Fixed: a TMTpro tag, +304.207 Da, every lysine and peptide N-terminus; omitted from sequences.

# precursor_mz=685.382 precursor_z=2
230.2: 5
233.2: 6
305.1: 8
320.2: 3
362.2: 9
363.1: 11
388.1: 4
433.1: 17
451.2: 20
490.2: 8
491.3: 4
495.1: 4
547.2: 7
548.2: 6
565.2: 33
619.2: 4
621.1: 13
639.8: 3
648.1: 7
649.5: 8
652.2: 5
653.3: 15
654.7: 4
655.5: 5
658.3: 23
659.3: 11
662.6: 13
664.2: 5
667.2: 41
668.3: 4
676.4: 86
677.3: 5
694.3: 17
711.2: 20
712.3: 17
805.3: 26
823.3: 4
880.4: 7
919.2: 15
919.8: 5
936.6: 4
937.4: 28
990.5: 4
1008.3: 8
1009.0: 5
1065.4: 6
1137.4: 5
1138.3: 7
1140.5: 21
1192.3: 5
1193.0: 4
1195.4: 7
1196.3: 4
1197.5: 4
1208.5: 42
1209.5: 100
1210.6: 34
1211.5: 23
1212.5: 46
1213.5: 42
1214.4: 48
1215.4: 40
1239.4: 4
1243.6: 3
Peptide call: GAGGEENK
Probability: 99%
Modified residues: only the fixed ones
Chemical formula: C45[13C]14H98N12[15N]4O20
Source protein: Signal recognition particle subunit SRP68 (SRP68, Q9UHB9)
Residues: 32-39
Protein's organism: Homo sapiens
Observed mass: 1368.749 Da
Order taken from the database: none
Peak assignments:
y1 +K: 451.2
y2 +N: 565.2
y3 +E: 694.3
y4 +E: 823.3
y5 +G: 880.4
y6 +G: 937.4
b1 +G: 362.2
b2 +A: 433.1
b3 +G: 490.2
b6 +GEE: 805.3
b7 +N: 919.2
y7-H2O: 990.5
b5-H2O: 658.3
prec-H2O++: 676.4
b5-H2O iso1: 659.3

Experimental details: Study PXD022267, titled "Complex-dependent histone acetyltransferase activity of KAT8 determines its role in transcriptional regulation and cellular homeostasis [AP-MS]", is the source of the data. In terms of species, the sample is from Homo sapiens. The study examines how the acetyltransferase KAT8 acts within the NSL and MSL complexes in human cells. For this interactome part, FLAG-tagged NSL complex members (KANSL2, KANSL3, KAT8) were immunoprecipitated from THP-1 cells and compared with parental THP-1 cells, four replicates each, multiplexed with TMTpro. The sample: strain: THP-1; material: cells, anti-FLAG immunoprecipitate; treatment: anti-FLAG pull-down; mixed bait: parental, FLAG-KANSL2, FLAG-KANSL3, FLAG-KAT8. Proteolysis: trypsin. Fragmentation: CID; instrument: Orbitrap Fusion Lumos. Low-resolution MS/MS; allow 0.5 m/z on fragment masses.